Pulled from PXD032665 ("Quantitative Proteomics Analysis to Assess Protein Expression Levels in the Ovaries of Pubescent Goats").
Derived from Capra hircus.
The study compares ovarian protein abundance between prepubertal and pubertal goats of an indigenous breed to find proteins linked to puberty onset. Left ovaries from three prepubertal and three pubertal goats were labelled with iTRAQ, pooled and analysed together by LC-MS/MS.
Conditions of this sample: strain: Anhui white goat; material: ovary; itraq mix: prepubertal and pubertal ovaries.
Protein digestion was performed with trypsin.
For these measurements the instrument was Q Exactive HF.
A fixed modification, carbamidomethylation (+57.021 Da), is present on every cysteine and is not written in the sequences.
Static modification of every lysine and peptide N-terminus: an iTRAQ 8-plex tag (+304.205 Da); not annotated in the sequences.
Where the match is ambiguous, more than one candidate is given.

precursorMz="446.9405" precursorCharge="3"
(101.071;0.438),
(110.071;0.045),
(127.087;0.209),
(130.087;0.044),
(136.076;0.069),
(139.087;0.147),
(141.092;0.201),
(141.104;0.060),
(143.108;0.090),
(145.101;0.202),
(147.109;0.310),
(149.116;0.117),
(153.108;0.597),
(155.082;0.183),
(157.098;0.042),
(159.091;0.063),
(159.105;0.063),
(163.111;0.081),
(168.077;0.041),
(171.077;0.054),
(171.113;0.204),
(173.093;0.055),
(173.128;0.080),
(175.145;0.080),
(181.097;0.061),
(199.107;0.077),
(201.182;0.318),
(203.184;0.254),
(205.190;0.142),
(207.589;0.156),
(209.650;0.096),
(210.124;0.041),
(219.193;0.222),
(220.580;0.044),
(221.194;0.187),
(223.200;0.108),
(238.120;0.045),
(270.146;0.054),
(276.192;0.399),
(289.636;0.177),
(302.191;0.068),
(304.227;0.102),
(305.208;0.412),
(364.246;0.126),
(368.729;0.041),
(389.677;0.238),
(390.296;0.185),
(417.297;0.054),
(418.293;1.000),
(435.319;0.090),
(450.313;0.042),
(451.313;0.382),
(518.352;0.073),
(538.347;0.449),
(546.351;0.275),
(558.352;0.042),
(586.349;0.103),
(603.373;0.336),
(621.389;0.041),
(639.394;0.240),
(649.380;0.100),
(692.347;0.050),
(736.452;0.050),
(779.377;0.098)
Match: LQGPTSK
Confidence: 99%
Modifications: only the fixed ones
Chemical formula: C45[13C]14H103N15[15N]2O17
Monoisotopic mass: 1337.8128 Da
Mass error: -9.8 ppm
Bonds covered: 6 of 6
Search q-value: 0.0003
Protein's organism: Capra hircus
Marked peaks: 101.071: immonium Q; 305.208: tag ion; 368.729: y4^2; 390.296: a1; 418.293: b1; 451.313: y1; 518.352: a2; 538.347: y2; 546.351: b2; 586.349: b3-NH3; 603.373: b3; 621.389: y3-H2O; 639.394: y3; 736.452: y4